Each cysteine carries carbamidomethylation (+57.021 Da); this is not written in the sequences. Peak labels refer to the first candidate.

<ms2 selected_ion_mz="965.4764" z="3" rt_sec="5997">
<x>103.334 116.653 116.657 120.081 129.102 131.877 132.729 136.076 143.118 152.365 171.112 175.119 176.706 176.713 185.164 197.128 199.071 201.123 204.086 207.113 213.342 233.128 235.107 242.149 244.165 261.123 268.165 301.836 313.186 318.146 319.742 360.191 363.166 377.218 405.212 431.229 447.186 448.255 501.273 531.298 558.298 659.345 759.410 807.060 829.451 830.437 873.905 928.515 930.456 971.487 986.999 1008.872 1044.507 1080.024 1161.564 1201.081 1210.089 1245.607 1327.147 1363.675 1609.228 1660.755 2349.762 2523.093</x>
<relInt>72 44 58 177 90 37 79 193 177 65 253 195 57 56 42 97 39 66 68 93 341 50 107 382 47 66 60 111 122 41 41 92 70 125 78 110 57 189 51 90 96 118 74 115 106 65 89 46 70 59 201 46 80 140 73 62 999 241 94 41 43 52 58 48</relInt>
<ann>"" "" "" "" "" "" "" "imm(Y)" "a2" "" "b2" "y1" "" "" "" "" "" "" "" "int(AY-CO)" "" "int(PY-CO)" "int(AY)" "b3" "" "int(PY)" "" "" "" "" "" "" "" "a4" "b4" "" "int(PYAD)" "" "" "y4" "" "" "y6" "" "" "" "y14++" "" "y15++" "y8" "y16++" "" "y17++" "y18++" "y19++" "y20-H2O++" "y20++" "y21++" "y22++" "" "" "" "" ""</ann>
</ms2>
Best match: GLAYAPYADLIWCETAKPDLDEARR
Assignment confidence: 99%
Formula: C129H196N34O40S; Theoretical neutral mass: 2893.4069 Da; Precursor mass error: +0.2 ppm; Intensity explained: 56%; Bond coverage: 14 of 24; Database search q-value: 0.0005; Observed mass: 2893.407 Da; Stretches of unproven order: G1-L2, W12-K17, P18-D19, L20-D21, E22-R24

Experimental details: The peptides come from proteins digested with trypsin. Acquisition was done on Q Exactive HF.